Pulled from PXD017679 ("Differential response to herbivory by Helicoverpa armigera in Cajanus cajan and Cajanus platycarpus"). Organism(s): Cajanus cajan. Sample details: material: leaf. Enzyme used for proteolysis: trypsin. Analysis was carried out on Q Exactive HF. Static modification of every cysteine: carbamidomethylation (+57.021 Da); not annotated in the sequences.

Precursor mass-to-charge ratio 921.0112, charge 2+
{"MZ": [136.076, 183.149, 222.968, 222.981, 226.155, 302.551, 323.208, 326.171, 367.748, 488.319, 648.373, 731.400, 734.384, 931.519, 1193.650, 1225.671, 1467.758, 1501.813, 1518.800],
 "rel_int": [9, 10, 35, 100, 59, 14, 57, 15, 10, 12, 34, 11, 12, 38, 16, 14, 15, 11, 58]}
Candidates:
- PPKPLDYVSINENVKK (confidence 90%)
PTMs: none
Chemical formula: C84H137N21O25
Theoretical neutral mass: 1840.0094 Da
Error: -0.9 ppm
Cleavages seen: 6 of 15
Source protein: Alanine aminotransferase 2 (KK1_012566, A0A151TGW4)
Position in protein: 2-17
Residues the ladder does not order: P1-K3, P4-D6, Y7-V8, S9-I10, N11-E12, V14-K16
Labelled peaks:
y4	488.319
y6	731.400
y8	931.519
y10	1193.650
y13	1518.800
b3	323.208
b6	648.373
b13	1467.758
b13++	734.384
internal PK	226.155
internal PLD	326.171
Y immonium	136.076